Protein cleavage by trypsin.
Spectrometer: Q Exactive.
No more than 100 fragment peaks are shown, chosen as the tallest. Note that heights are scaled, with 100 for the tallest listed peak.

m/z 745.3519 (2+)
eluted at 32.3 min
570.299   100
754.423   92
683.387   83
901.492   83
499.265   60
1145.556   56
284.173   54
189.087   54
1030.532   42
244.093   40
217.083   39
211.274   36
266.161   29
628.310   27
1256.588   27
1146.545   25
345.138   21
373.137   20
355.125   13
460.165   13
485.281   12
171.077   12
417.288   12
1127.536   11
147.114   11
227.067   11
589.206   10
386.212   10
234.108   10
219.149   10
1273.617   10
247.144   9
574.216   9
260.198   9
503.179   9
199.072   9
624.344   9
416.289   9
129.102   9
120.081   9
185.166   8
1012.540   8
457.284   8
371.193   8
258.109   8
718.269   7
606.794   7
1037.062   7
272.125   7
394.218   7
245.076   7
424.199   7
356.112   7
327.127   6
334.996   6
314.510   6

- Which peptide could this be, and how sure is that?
  SEQDEFALASQHK - 0.99

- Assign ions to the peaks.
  {"147.114": "y1 +K", "284.173": "y2 +H", "499.265": "y4 +SQ", "570.299": "y5 +A", "683.387": "y6 +L", "754.423": "y7 +A", "901.492": "y8 +F", "1030.532": "y9 +E", "1145.556": "y10 +D", "1273.617": "y11 +Q", "217.083": "b2 +SE", "345.138": "b3 +Q", "460.165": "b4 +D", "589.206": "b5 +E", "129.102": "y1-H2O", "266.161": "y2-H2O", "394.218": "y3-H2O", "1012.540": "y9-H2O", "1127.536": "y10-H2O", "1256.588": "y11-NH3", "628.310": "y11-H2O^2", "199.072": "b2-H2O", "327.127": "b3-H2O", "718.269": "b6-H2O", "189.087": "a2", "227.067": "int DE-H2O", "244.093": "int QD", "245.076": "int DE", "258.109": "int EQ", "355.125": "int EQD-H2O", "373.137": "int EQD", "120.081": "immonium F"}

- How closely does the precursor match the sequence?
  Using the theoretical m/z of 745.3495, one obtains an error of +3.2 ppm.

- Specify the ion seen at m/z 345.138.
  The signal at m/z 345.138 corresponds to b3, namely the first 3 residues (SEQ), charge 1+.

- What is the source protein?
  Beta-ketothiolase (phbA-1, Q57BB0), residues 175 to 187.

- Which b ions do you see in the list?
  b2, b3, b4 and b5.